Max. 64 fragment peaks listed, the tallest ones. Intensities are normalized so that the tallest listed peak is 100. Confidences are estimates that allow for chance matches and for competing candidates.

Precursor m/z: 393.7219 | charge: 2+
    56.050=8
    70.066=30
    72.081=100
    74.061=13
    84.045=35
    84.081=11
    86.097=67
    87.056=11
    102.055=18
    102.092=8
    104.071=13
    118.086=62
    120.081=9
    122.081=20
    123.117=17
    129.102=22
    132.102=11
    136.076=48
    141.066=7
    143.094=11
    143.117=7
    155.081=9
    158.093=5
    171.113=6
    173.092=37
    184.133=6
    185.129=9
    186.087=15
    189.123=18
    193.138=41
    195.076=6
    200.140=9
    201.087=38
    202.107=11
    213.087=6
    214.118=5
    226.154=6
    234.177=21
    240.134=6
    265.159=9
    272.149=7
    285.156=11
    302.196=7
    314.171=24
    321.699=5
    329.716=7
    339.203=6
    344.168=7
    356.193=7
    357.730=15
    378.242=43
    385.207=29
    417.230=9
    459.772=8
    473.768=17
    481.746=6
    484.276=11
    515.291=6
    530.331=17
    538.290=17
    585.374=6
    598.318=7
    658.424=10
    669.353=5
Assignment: AEIAVNAV - high, 99%
Modified residues: none; Error: +1.2 ppm; Share of listed intensity explained: 45%; Bond coverage: 6 of 7; Measured neutral mass: 785.429 Da; Stretches of unproven order: A1-E2
Peak annotations:
- V immonium, 72.081
- L/I immonium, 86.097
- y1, 118.086
- b2, 201.087
- a2, 173.092
- E-H2O immonium, 84.045
- b4, 385.207
- b3, 314.171
- y2, 189.123
- E immonium, 102.055
- y3-H2O, 285.156
- N immonium, 87.056
- b5, 484.276
- internal-AVNA, 356.193
- b6, 598.318
- y2-H2O, 171.113
- b7, 669.353

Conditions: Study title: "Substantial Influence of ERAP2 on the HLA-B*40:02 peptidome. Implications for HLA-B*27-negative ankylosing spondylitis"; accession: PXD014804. Sampled organism(s): Homo sapiens. Sample conditions: strain: HMy2.C1R transfected with HLA-B*40:02; material: B lymphoblastoid cells; extract: HLA class I-bound peptides (W6/32 immunoaffinity, acid elution). The peptides were not produced by a protease digestion step. Instrument = Q Exactive; fragmentation = HCD.